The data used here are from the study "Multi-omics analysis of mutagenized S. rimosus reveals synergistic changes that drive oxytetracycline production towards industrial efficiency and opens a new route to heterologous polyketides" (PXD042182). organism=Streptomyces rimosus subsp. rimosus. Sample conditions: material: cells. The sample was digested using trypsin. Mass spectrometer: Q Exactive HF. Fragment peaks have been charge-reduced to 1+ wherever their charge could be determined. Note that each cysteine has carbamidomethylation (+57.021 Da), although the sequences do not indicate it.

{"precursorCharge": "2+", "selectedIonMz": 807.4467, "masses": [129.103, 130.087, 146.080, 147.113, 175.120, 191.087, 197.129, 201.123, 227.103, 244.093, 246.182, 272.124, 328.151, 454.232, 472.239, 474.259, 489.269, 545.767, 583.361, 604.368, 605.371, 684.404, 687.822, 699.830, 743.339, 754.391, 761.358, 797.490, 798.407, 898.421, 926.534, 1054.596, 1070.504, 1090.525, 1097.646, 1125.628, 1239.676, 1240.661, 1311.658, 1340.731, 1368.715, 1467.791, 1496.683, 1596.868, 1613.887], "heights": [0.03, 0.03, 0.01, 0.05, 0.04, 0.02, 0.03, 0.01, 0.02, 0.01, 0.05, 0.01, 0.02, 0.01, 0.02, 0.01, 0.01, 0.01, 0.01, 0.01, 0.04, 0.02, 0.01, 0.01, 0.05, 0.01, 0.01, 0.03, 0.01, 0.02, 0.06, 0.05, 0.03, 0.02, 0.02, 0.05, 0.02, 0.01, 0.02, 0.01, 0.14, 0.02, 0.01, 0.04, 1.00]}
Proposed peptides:
1. IREIATIEQANEVK (confidence 99%)
Elemental formula: C69H120N20O24
Calculated monoisotopic mass: 1612.8784 Da
Error: +0.3 ppm
Explained intensity: 74%
Backbone bonds with an ion: 9 of 13
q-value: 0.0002
Protein match: Large ribosomal subunit protein bL9 (rplI, A0ABY3Z316)
Observed mass: 1612.879 Da
Order taken from the database: I1-A5
Peak annotations: y1-H2O = 129.10, y1-NH3 = 130.09, y1 = 147.11, y2 = 246.18, y4-NH3 = 472.24, y4 = 489.27, b5 = 583.36, b6 = 684.40, b7 = 797.49, b8 = 926.53, b9 = 1054.60, b10 = 1125.63, b11 = 1239.68, a12 = 1340.73, b12 = 1368.72, b13 = 1467.79, parent = 1613.89